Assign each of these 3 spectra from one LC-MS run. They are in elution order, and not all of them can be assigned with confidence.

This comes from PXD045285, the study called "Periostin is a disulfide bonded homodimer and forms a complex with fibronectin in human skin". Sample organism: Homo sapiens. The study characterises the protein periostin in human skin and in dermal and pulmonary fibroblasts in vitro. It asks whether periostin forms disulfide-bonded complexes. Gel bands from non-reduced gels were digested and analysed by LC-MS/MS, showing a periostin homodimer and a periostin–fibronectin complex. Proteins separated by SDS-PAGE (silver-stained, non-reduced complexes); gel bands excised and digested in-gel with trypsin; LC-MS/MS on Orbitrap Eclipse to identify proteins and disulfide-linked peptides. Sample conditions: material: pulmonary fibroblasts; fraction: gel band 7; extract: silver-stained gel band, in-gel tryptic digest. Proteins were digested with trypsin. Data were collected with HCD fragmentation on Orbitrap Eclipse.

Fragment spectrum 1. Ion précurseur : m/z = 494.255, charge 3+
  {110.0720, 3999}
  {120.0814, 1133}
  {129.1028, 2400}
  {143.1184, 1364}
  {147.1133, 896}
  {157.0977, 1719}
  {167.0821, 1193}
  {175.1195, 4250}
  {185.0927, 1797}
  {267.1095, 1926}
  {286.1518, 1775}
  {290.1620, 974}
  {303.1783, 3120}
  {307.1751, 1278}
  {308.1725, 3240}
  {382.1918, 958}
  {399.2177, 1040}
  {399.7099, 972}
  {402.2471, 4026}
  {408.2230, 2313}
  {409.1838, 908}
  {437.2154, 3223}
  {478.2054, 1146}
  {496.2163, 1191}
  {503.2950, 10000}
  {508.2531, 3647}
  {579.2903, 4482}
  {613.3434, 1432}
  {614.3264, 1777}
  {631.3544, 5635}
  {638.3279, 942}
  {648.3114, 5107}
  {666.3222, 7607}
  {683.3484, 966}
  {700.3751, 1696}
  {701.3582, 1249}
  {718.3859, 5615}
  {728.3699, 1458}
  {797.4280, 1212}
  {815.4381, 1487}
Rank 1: AVHEAASPSQTVQR
Assignment confidence: 99%
Next best: nothing close
Calculated mass: 1479.7430 Da
Precursor neutral mass: 1479.743 Da
Peaks accounted for:
m/z 503.2950: y4
m/z 666.3222: b7
m/z 631.3544: y5
m/z 718.3859: y6
m/z 648.3114: b7-H2O
m/z 579.2903: b6
m/z 175.1195: y1
m/z 402.2471: y3
m/z 110.0720: imm H
m/z 508.2531: b5
m/z 308.1725: b3
m/z 437.2154: b4
m/z 303.1783: y2
m/z 408.2230: y7++
m/z 267.1095: internal-HE
m/z 185.0927: internal-SP
m/z 614.3264: y5-NH3
m/z 286.1518: y2-NH3
m/z 157.0977: internal-SP-CO
m/z 700.3751: y6-H2O
m/z 815.4381: y7
m/z 613.3434: y5-H2O
m/z 143.1184: a2
m/z 307.1751: y5-H2O++
m/z 701.3582: y6-NH3
m/z 797.4280: y7-H2O
m/z 167.0821: internal-SP-H2O
m/z 399.2177: y7-H2O++
m/z 290.1620: b3-H2O
m/z 399.7099: y7-NH3++
m/z 382.1918: b8++
m/z 638.3279: a7
m/z 409.1838: internal-HEAA

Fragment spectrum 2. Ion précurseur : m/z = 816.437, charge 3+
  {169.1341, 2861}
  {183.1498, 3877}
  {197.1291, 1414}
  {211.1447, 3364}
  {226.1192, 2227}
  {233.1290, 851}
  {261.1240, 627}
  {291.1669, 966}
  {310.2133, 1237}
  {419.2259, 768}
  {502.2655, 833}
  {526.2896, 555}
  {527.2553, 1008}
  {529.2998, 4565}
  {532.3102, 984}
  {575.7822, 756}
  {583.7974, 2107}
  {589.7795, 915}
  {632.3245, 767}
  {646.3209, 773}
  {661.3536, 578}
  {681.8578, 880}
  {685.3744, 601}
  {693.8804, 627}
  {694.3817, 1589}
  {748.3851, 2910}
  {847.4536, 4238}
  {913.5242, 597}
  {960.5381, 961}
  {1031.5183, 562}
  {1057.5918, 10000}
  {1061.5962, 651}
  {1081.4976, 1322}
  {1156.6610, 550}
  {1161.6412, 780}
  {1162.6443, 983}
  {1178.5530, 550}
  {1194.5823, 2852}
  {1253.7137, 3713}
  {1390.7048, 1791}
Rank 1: YPQENKGTYIPVPIVSELQSGK
Assignment confidence: 99%
Next best: nothing close
Calculated mass: 2446.2744 Da
Precursor neutral mass: 2446.289 Da
Peaks accounted for:
m/z 1057.5918: y10
m/z 529.2998: y10++
m/z 847.4536: y8
m/z 183.1498: internal-IP-CO
m/z 1253.7137: y12
m/z 211.1447: internal-IP
m/z 748.3851: y7
m/z 169.1341: internal-PV-CO
m/z 1194.5823: b10
m/z 226.1192: internal-PQ
m/z 1390.7048: b12
m/z 197.1291: internal-PV
m/z 1081.4976: b9
m/z 310.2133: internal-IPV
m/z 532.3102: y5
m/z 291.1669: y3
m/z 960.5381: y9
m/z 233.1290: a2
m/z 646.3209: b11++
m/z 419.2259: y4
m/z 261.1240: b2
m/z 661.3536: y6
m/z 526.2896: internal-PIVSE
m/z 1156.6610: y11

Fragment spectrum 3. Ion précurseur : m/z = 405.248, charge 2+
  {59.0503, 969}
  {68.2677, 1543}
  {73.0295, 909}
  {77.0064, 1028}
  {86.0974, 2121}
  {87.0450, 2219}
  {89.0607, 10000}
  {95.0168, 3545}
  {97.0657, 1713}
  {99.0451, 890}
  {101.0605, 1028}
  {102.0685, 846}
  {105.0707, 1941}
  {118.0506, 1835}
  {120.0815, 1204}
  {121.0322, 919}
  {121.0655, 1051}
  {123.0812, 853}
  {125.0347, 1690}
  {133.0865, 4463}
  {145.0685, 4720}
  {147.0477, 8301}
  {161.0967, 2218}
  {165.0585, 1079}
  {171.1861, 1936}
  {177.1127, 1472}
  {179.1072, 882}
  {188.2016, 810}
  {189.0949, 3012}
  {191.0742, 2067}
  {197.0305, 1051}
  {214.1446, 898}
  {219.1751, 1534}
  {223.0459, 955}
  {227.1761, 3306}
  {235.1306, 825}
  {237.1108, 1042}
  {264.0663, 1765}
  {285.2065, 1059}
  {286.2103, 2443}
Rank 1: no confident match
Precursor neutral mass: 808.481 Da